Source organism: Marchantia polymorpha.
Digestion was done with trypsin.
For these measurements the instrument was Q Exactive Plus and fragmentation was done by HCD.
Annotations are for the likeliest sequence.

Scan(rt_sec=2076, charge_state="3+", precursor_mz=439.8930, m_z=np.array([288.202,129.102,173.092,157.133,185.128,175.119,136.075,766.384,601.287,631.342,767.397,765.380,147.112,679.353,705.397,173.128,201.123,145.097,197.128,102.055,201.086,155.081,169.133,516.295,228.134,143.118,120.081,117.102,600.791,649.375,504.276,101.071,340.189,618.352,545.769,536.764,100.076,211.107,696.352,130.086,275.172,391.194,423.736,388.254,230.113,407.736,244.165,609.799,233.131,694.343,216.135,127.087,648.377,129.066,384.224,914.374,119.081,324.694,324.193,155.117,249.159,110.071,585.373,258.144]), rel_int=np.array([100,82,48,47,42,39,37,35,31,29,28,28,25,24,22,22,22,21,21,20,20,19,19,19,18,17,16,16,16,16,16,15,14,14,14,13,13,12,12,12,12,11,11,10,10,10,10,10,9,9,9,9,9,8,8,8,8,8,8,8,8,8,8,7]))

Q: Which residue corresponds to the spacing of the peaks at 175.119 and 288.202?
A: Here the gap is 113.083, a match for leucine or isoleucine (L/I) with its residue mass of 113.084.

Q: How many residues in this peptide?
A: A total of 11 residues.

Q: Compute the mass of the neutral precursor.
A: From (m/z − 1.00728) × 3 we get 1316.657 Da.

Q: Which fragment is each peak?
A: imm(Q) 101.071; imm(E) 102.055; y1 175.119; b2-NH3 211.107; b2 228.134; y2 288.202; y7++ 423.736; y9-H2O++ 536.764; y9++ 545.769; y10-H2O++ 600.791; y10-NH3++ 601.287; y10++ 609.799; y5 631.342

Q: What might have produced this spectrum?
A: VQEDSKDLDLR (99%)

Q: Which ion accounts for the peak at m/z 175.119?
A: m/z 175.119 is assigned as y1, that is, the last residue (R), charge 1+.

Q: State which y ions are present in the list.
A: y1, y2, y5, y7, y9 and y10.

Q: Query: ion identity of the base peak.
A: m/z 288.202 is identified as y2, representing the last 2 residues (LR), charge 1+.

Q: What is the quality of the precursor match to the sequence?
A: The calculated m/z comes out at 439.8930, for an error of 0.0 ppm.